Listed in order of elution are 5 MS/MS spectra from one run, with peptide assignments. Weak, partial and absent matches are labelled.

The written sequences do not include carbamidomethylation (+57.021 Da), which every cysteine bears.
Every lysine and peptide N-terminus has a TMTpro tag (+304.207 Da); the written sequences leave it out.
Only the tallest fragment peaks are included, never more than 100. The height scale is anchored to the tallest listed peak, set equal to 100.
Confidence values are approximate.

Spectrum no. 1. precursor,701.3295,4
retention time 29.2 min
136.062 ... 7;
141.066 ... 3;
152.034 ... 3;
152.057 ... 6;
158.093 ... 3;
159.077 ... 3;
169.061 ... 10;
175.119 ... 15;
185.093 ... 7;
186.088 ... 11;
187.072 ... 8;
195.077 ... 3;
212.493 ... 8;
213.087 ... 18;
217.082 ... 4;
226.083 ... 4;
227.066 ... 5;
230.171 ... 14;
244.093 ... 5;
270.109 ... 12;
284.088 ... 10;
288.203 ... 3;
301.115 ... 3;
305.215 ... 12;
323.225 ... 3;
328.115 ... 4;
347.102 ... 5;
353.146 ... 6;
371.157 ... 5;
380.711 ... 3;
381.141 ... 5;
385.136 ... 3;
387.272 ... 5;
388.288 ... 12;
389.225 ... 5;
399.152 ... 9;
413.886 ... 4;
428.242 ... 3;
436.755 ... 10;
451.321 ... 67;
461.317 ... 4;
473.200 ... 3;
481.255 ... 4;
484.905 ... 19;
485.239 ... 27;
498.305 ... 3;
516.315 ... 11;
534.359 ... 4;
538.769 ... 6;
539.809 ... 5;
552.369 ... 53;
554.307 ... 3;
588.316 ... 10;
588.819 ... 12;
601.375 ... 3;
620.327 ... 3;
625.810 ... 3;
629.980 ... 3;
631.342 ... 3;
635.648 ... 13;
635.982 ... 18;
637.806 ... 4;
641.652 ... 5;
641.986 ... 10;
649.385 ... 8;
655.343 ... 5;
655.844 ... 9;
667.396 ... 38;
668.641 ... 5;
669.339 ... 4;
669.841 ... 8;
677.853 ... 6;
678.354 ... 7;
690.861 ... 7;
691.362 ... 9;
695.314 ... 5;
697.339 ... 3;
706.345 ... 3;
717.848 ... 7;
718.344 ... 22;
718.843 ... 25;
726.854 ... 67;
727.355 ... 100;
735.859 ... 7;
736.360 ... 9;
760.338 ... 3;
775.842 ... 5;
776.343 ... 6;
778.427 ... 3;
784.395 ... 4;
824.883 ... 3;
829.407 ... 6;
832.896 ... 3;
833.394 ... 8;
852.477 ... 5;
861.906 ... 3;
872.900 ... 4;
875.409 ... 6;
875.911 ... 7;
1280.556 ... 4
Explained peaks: 451.321 is y1 +K; 552.369 is y2 +T; 667.396 is y3 +D; 852.477 is y5 +GQ; 625.810 is y9++; 718.843 is y11++ +AD; 461.317 is b1 +R; 775.842 is b10++; 534.359 is y2-H2O; 649.385 is y3-H2O; 778.427 is y4-NH3; 389.225 is y4-H2O++; 601.375 is b3-H3PO4; 436.755 is b5-H3PO4++; 669.339 is b9-H3PO4++; 726.854 is b10-H3PO4++; 832.896 is b12-H3PO4++; 226.083 is int(GEG-H2O); 244.093 is int(GEG); 270.109 is int(PDG); 301.115 is int(GQD); 328.115 is int(DPD); 347.102 is int(CAD); 385.136 is int(DPDG); 399.152 is int(ADPD); 305.215 is cleaved tag; 669.841 is b9-H3PO4++ isotope; 727.355 is b10-H3PO4++ isotope; 776.343 is b10++ isotope; 833.394 is b12-H3PO4++ isotope
Match: RAS[+79.9663]RDSFCADPDGEGQDTK as its M+2 isotope
Probability: 85%
Could also be: RASRDS[+79.9663]FCADPDGEGQDTK as its M+2 isotope [15%]
The site of the modification is ambiguous.
Theoretical neutral mass: 2799.2780 Da

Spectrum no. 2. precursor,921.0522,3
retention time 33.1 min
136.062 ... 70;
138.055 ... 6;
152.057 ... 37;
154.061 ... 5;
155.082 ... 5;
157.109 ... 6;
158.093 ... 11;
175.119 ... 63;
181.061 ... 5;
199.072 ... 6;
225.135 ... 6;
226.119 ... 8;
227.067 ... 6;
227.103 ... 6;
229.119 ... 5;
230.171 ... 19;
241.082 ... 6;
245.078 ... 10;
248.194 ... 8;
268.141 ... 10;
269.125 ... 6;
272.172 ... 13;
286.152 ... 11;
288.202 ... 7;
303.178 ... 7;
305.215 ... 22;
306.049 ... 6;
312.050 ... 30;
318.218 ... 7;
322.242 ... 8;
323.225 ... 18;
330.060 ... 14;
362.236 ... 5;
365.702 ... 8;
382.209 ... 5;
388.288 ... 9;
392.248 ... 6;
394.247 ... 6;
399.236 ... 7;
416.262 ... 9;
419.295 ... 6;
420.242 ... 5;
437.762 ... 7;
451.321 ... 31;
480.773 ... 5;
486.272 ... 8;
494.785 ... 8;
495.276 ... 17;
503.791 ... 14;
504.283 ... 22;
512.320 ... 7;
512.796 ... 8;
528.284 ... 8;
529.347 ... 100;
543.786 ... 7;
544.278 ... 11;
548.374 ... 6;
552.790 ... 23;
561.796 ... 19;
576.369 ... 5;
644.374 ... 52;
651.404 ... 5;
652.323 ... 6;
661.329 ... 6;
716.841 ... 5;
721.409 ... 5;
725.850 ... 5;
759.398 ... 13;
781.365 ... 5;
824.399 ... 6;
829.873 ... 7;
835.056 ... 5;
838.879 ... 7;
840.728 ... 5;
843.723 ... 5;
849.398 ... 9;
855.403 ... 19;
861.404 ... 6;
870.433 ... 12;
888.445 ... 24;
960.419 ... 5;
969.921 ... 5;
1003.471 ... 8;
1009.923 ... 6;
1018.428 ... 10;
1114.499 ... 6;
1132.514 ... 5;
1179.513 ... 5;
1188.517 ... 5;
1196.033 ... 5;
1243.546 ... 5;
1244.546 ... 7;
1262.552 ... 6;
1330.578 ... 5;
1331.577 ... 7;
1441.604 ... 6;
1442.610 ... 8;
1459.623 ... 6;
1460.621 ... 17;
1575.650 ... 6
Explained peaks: 175.119 is y1 +R; 303.178 is y2 +Q; 416.262 is y3 +L; 529.347 is y4 +L; 644.374 is y5 +D; 759.398 is y6 +D; 888.445 is y7 +E; 1003.471 is y8 +D; 1132.514 is y9 +E; 157.109 is y1-H2O; 158.093 is y1-NH3; 286.152 is y2-NH3; 399.236 is y3-NH3; 512.320 is y4-NH3; 870.433 is y7-H2O; 1114.499 is y9-H2O; 1243.546 is y10-H2O; 1330.578 is y11-H3PO4; 1459.623 is y12-H3PO4; 394.247 is b4-H3PO4++; 437.762 is b5-H3PO4++; 495.276 is b6-H3PO4++; 552.790 is b7-H3PO4++; 305.215 is cleaved tag; 1244.546 is y10-H2O isotope; 1331.577 is y11-H3PO4 isotope; 1460.621 is y12-H3PO4 isotope
Match: RRTS[+79.9663]SDDES[+79.9663]EEDEDDLLQR as its M+2 isotope
Probability: 55%
Could also be: RRT[+79.9663]SSDDES[+79.9663]EEDEDDLLQR as its M+2 isotope [30%]; RRTSS[+79.9663]DDES[+79.9663]EEDEDDLLQR as its M+2 isotope [15%]
The site of the modification is ambiguous.

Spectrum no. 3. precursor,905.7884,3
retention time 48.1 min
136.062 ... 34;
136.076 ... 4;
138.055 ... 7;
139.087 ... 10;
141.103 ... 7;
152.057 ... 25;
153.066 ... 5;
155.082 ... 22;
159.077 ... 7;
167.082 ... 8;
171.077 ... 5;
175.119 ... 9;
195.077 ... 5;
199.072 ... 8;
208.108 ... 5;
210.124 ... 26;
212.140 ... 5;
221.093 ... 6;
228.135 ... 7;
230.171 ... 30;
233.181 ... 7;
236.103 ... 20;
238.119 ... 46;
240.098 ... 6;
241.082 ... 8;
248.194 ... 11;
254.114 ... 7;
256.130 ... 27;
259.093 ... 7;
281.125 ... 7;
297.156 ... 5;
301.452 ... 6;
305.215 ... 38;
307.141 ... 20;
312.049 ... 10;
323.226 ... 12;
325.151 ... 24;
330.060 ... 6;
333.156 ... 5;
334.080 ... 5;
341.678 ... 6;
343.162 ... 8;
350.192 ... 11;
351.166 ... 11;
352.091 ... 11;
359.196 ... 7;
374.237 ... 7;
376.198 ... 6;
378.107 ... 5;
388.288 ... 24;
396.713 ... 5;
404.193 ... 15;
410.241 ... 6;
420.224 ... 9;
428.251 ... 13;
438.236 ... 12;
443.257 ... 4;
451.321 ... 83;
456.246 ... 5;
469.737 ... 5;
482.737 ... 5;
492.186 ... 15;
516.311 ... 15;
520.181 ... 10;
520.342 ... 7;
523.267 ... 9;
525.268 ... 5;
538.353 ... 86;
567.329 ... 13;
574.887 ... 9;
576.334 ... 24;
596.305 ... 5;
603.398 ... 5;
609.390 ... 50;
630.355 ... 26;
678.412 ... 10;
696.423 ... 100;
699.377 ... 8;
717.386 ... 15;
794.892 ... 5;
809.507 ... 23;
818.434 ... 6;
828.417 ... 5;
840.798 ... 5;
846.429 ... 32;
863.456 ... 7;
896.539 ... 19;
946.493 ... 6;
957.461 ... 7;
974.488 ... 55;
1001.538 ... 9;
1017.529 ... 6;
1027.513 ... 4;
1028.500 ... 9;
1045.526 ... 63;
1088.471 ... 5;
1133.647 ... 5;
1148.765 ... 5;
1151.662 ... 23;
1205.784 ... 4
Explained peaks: 451.321 is y1 +K; 538.353 is y2 +S; 609.390 is y3 +A; 696.423 is y4 +S; 809.507 is y5 +L; 896.539 is y6 +S; 1151.662 is y9 +PGT; 576.334 is y9++; 516.311 is b2 +PN; 630.355 is b3 +N; 717.386 is b4 +S; 846.429 is b5 +E; 974.488 is b6 +Q; 1045.526 is b7 +A; 520.342 is y2-H2O; 678.412 is y4-H2O; 1133.647 is y9-H2O; 567.329 is y9-H2O++; 699.377 is b4-H2O; 828.417 is b5-H2O; 957.461 is b6-NH3; 1027.513 is b7-H2O; 1028.500 is b7-NH3; 818.434 is a5; 946.493 is a6; 1017.529 is a7; 155.082 is int(PG); 159.077 is int(GT); 238.119 is int(APS-H2O); 256.130 is int(APS); 297.156 is int(QAP); 334.080 is int(PSS[+79.9663]-H2O); 343.162 is int(PGTS); 352.091 is int(PSS[+79.9663]); 359.196 is int(GTSL); 456.246 is int(PGTSL); 520.181 is int(PSS[+79.9663]PA); 305.215 is cleaved tag
Match: PNNSEQAPSS[+79.9663]PAPGTSLSASK
Probability: 75%
Could also be: PNNSEQAPS[+79.9663]SPAPGTSLSASK [20%]
The site of the modification is ambiguous.

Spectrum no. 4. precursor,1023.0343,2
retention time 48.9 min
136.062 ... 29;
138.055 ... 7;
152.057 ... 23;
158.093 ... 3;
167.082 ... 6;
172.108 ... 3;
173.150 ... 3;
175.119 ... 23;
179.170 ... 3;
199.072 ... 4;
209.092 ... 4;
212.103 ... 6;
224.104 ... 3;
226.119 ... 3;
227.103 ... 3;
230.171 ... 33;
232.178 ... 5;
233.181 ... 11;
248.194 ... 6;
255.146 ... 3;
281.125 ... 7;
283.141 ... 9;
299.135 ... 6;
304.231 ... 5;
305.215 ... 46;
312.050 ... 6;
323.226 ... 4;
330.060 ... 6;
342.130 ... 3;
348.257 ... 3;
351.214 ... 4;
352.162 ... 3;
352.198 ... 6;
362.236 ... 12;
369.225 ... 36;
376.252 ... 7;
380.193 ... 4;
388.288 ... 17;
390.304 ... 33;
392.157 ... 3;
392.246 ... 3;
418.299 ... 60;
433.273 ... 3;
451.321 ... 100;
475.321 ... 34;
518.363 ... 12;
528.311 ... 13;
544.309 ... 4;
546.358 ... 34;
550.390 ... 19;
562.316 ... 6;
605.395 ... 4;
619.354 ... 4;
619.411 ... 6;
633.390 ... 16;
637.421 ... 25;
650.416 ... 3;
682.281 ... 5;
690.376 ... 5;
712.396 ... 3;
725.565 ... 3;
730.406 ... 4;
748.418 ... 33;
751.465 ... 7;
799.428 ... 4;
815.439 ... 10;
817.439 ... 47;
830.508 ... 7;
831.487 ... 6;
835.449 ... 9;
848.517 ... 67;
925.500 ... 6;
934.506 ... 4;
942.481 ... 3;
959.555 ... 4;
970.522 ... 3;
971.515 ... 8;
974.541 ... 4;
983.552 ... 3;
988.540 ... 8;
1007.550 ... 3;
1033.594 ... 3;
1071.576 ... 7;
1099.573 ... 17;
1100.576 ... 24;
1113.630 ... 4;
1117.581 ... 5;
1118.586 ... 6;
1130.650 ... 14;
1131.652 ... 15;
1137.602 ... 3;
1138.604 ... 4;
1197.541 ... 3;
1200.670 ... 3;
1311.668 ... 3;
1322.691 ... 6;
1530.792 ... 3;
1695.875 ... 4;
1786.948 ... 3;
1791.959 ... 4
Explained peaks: 451.321 is y1 +K; 550.390 is y2 +V; 637.421 is y3 +S; 751.465 is y4 +N; 848.517 is y5 +P; 1033.594 is y7 +GQ; 1130.650 is y8 +P; 418.299 is b1 +L; 475.321 is b2 +G; 546.358 is b3 +A; 1197.541 is b9; 619.411 is y3-H2O; 830.508 is y5-H2O; 831.487 is y5-NH3; 959.555 is y6-NH3; 1113.630 is y8-NH3; 730.406 is b5-H3PO4; 817.439 is b6-H3PO4; 971.515 is b8-H3PO4; 1099.573 is b9-H3PO4; 390.304 is a1; 518.363 is a3; 212.103 is int(PN); 226.119 is int(QP); 281.125 is int(PNS-H2O); 283.141 is int(PGQ); 299.135 is int(PNS); 380.193 is int(PGQP); 305.215 is cleaved tag; 1131.652 is y8 isotope
Match: LGAS[+79.9663]N[+0.9840]SPGQPNSVK
Probability: 90%
Theoretical neutral mass: 2044.0487 Da; Precursor error: +2.6 ppm

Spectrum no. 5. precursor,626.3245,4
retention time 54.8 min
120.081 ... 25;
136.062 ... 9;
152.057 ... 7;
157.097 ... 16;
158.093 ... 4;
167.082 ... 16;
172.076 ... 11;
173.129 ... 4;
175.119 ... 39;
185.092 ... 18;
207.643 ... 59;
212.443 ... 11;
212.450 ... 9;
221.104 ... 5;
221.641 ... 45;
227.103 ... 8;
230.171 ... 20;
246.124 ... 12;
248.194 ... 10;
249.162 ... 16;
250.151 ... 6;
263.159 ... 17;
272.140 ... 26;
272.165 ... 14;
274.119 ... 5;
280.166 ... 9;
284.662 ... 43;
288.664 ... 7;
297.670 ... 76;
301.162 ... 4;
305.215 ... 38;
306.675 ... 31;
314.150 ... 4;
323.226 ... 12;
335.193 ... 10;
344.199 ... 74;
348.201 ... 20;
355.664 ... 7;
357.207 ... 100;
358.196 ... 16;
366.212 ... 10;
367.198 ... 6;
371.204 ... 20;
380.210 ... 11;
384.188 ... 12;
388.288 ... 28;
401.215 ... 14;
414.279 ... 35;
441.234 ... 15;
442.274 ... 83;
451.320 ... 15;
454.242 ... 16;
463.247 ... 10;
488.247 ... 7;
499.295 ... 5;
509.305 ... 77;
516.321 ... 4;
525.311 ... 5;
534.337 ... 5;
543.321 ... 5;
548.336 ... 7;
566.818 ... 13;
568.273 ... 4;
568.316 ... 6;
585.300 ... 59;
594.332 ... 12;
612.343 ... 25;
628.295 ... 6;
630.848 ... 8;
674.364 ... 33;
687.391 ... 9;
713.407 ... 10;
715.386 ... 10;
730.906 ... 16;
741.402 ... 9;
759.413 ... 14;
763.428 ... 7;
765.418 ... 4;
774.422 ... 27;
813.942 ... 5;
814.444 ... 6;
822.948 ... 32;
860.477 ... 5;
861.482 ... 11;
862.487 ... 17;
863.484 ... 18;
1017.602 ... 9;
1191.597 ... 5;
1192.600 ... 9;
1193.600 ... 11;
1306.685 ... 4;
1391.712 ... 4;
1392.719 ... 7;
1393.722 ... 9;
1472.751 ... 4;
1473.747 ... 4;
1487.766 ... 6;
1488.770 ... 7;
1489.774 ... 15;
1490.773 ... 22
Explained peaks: 175.119 is y1 +R; 401.215 is y3 +PE; 488.247 is y4 +S; 585.300 is y5 +P; 1017.602 is y6 +K; 509.305 is y6++; 566.818 is y7++ +D; 630.848 is y8++ +Q; 674.364 is y9++ +S; 730.906 is y10++ +L; 774.422 is y11++ +S; 822.948 is y12++ +P; 442.274 is b1 +H; 221.641 is b1++; 543.321 is b2 +T; 272.165 is b2++; 355.664 is b3++ +S[+79.9663]; 158.093 is y1-NH3; 384.188 is y3-NH3; 568.273 is y5-NH3; 765.418 is y11-H2O++; 813.942 is y12-H2O++; 525.311 is b2-H2O; 263.159 is b2-H2O++; 612.343 is b3-H3PO4; 306.675 is b3-H3PO4++; 759.413 is b4-H3PO4; 380.210 is b4-H3PO4++; 414.279 is a1; 628.295 is int(PSLSQD); 763.428 is int(SQDK); 120.081 is imm F; 305.215 is cleaved tag; 814.444 is y12-H2O++ isotope
Match: HTS[+79.9663]FPSLSQDKPSPER as its M+1 isotope
Probability: 95%
Theoretical neutral mass: 2500.2608 Da

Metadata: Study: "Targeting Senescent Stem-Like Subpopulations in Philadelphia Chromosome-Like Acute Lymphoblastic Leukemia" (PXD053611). organism=Mus musculus. Cells were lysed, digested, desalted and labelled with TMT16, then pooled. The pool was separated by high-pH HPLC into 40 fractions concatenated to 20. Phosphopeptides were enriched with TiO2 and analysed on a Q Exactive HF. Sample details: run type: fraction series; material: leukemia cells from xenograft; health: CRLF2-rearranged Ph-like B-cell acute lymphoblastic leukemia; treatment: ruxolitinib in vivo; extract: TiO2 phosphopeptide enrichment; mixed channels: ruxolitinib 0, 3, 7, 28, 56 days in two xenograft models; fraction: 3. Enzyme: trypsin. Instrument: Q Exactive HF (fragmentation by HCD).